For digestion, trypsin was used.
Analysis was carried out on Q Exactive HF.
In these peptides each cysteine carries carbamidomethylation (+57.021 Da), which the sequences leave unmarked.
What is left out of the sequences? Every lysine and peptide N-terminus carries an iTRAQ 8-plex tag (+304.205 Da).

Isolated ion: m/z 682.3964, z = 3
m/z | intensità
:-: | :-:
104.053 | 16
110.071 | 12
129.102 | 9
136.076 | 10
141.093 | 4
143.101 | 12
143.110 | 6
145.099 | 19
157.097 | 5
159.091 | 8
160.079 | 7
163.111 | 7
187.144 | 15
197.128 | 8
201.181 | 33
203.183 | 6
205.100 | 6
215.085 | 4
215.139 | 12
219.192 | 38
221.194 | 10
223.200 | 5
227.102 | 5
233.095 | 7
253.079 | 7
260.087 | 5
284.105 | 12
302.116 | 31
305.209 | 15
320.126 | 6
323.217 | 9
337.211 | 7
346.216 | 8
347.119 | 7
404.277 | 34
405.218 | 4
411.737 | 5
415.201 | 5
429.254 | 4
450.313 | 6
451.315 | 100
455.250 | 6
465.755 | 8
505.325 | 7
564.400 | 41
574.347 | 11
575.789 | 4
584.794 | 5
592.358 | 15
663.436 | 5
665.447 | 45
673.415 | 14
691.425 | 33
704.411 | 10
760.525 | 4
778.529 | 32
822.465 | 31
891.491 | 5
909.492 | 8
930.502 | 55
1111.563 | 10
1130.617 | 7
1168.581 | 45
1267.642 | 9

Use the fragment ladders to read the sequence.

A neutral mass of 2044.167 Da follows from the precursor at m/z 682.3964 with charge 3+.

Beginning at water plus a proton (19.018), read the y ions from the C-terminus:
y1 451.315: +432.297 = K(+304.21)
y2 564.400: +113.085 = L/I
y3 665.447: +101.047 = T
y4 778.529: +113.082 = L/I
The gap from the last y ion to the whole peptide (MH+) is 1266.65, which corresponds to an unread stretch

Reading the b ions from the N-terminus, with a proton (1.007) as the start:
b1 404.277: +403.270 = V with the terminal +304.21
b2 505.325: +101.048 = T
b3 592.358: +87.033 = S
b4 691.425: +99.067 = V
b5 822.465: +131.040 = M
b6 909.492: +87.027 = S
b8 1111.563: +202.071 = tentatively A + M, or D + S, order unknown
b9 1168.581: +57.018 = G
b10 1267.642: +99.061 = V

Combined: VTSVMS[202.071 Da]GVLTLK. These steps give only the mass of each gap. L is written for L/I.

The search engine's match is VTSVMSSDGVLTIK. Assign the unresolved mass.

202.071 Da is SD, whose residues add up to 202.059.
Calculated mass 2044.170 Da; observed 2044.167 Da.

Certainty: 0.99
Ion assignments:
* 104.05 = immonium M
* 129.10 = GV-CO internal
* 157.10 = GV internal
* 187.14 = LT-CO internal
* 197.13 = LT-H2O internal
* 215.14 = LT internal
* 260.09 = SDG internal
* 305.21 = cleaved tag
* 347.12 = SSDG internal
* 404.28 = b1
* 451.32 = y1
* 505.33 = b2
* 564.40 = y2
* 574.35 = b3-H2O
* 592.36 = b3
* 665.45 = y3
* 673.42 = b4-H2O
* 691.43 = b4
* 760.53 = y4-H2O
* 778.53 = y4
* 822.47 = b5
* 891.49 = b6-H2O
* 909.49 = b6
* 1111.56 = b8
* 1168.58 = b9
* 1267.64 = b10